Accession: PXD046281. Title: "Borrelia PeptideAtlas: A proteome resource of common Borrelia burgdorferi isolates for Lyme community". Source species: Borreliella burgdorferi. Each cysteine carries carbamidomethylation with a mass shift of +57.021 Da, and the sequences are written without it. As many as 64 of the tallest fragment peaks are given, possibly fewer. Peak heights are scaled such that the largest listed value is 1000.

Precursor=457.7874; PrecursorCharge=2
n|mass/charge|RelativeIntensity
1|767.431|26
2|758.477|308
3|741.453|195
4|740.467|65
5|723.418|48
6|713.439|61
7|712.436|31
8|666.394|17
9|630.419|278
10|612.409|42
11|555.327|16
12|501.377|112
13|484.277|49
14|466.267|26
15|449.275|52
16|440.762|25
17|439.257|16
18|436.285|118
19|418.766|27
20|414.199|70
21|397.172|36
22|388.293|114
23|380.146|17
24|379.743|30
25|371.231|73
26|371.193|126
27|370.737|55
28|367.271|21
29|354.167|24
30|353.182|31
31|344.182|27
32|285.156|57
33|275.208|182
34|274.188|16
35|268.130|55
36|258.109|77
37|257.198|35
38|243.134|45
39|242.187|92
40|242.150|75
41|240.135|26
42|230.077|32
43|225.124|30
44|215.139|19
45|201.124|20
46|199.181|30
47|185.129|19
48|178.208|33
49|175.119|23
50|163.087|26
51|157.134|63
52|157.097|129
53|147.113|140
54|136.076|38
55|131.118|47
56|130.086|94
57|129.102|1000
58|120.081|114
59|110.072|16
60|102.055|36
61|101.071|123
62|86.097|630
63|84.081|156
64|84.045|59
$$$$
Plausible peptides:
- (ac)-KNEILKK	99%
Monoisotopic mass: 913.5597 Da
Matched intensity: 55%
Stretches of unproven order: K1-N2
Peak assignments: 84.045 [immonium E-H2O]; 84.081 [immonium K-NH3]; 86.097 [immonium L/I]; 102.055 [immonium E]; 129.102 [y1-H2O]; 130.086 [y1-NH3]; 147.113 [y1]; 257.198 [y2-H2O]; 268.130 [b2-NH3]; 275.208 [y2]; 285.156 [b2]; 388.293 [y3]; 397.172 [b3-NH3]; 414.199 [b3]; 449.275 [prec-NH3(2+)]; 501.377 [y4]; 612.409 [y5-H2O]; 630.419 [y5]